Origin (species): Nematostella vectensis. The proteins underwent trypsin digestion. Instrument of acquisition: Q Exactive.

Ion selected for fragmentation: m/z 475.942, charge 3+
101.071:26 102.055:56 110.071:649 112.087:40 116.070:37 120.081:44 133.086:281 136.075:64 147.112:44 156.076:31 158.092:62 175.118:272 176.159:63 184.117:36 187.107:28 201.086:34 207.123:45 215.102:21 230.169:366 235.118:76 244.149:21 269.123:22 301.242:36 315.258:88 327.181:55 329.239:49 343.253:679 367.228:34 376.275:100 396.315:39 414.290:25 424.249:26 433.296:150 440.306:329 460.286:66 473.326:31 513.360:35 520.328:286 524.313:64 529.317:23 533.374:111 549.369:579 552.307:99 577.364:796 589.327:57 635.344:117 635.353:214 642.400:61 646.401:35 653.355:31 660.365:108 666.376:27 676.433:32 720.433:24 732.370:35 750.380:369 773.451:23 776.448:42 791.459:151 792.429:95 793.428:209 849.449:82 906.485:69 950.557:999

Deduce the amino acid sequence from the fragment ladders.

Precursor m/z = 475.942, charge = 3+, neutral mass = 1424.804 Da.

Beginning at water plus a proton (19.018), read the y ions from the C-terminus:
y1 376.275: +357.257 = K(+229.16)
y2 433.296: +57.021 = G
y3 520.328: +87.032 = S
y4 635.353: +115.025 = D
y5 750.380: +115.027 = D
y6 849.449: +99.069 = V
Mass difference, last y ion to MH+: 576.36 = an unassigned stretch

b ladder from the N-terminus, baseline proton = 1.007:
b1 343.253: +342.246 = L/I with the terminal +229.16
b2 440.306: +97.053 = P
b3 577.364: +137.058 = H
b4 676.433: +99.069 = V
b5 791.459: +115.026 = D
b6 906.485: +115.026 = D
Subtract the last b ion from the whole peptide (MH+, less water): 501.32 = an unassigned stretch

With a calculated mass of 1424.803 Da, (tmt)-IPHVDDSGK(tmt) is the matched peptide. The ladders do not distinguish L from I.

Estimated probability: 99%
Interpreted peaks: y1 376.275; y2 433.296; y3 520.328; y4 635.353; y5 750.380; y6 849.449; b1 343.253; b2 440.306; b3 577.364; b4 676.433; b5 791.459; b6 906.485; y5-H2O 732.370; b5-H2O 773.451; a1 315.258; a3 549.369; int(VD-CO) 187.107; int(PH-CO) 207.123; int(VD) 215.102; int(PH) 235.118; H immonium 110.071; cleaved tag 230.169